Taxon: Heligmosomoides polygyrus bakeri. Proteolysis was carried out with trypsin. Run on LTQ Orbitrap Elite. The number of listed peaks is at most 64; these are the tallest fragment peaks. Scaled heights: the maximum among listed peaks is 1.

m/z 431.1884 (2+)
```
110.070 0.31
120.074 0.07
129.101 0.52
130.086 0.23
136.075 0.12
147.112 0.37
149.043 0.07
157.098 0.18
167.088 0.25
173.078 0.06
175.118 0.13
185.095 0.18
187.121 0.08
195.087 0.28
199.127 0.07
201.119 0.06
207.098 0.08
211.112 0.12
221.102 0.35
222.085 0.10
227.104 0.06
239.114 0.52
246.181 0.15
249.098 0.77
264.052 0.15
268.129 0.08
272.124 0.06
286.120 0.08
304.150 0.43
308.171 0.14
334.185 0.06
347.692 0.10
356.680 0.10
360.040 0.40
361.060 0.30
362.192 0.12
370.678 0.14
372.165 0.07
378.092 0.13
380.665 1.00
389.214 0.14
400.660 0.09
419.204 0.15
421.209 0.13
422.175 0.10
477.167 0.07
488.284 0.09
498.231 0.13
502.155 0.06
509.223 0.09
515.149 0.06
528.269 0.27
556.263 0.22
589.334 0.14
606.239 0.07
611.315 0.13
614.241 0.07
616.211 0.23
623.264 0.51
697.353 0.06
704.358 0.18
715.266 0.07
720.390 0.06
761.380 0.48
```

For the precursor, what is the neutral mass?
The m/z less the proton mass (1.00728), all multiplied by 2, is 860.362 Da.

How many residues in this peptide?
The peptide is 7 residues long.

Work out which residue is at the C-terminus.
Lysine [K].

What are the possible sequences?
THNC[Methylthio]NVK (confident, 99%)

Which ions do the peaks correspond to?
110.070 imm. H, 129.101 y1-H2O, 130.086 y1-NH3, 147.112 y1, 221.102 b2-H2O, 239.114 b2, 246.181 y2, 378.092 internal NC[Methylthio]N, 380.665 y6++, 502.155 b4, 509.223 y4, 515.149 internal HNC[Methylthio]N, 606.239 y5-NH3, 623.264 y5, 715.266 b6

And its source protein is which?
Transthyretin-related-1 (ttr-1, G3C8V9), residues 84 to 90.

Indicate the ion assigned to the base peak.
The ion observed at m/z 380.665 is y6++. It represents the last 6 residues (HNCNVK), charge 2+.